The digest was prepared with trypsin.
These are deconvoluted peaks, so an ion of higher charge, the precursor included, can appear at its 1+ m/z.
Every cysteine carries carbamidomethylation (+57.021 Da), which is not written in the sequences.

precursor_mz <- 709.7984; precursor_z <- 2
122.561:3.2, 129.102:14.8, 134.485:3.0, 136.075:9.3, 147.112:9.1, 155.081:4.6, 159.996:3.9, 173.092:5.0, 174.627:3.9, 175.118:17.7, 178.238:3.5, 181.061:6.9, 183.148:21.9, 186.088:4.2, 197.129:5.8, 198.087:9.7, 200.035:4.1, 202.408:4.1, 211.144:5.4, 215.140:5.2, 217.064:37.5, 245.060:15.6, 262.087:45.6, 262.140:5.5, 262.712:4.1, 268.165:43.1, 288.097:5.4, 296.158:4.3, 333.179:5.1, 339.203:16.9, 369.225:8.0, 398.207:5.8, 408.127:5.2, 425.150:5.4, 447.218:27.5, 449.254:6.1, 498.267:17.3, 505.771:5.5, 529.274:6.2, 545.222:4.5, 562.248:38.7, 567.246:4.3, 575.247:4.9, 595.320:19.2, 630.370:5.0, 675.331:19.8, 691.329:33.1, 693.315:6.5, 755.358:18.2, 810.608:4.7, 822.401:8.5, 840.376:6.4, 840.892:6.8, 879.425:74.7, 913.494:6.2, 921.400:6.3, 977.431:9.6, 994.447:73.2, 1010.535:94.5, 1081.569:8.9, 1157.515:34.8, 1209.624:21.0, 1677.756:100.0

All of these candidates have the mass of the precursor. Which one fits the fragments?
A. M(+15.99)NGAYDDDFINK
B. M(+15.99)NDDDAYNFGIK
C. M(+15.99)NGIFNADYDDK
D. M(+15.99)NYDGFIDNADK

M(+15.99)NYDGFIDNADK, choice D. b and y ions matched to peaks: 3 for A, 3 for B, 5 for C and 12 for D.

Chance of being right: 99%
Peak labels: {"y(1)-18": 129.102, "Imm-Y": 136.075, "y(1)": 147.112, "b(2)-64": 198.087, "b(2)-17": 245.060, "b(2)": 262.087, "y(2)": 262.140, "y(3)": 333.179, "b(3)-17": 408.127, "b(3)": 425.150, "y(4)": 447.218, "y(5)-17": 545.222, "y(5)": 562.248, "y(6)": 675.331, "y(7)": 822.401, "y(8)": 879.425, "y(9)-17": 977.431, "y(9)": 994.447, "y(10)": 1157.515}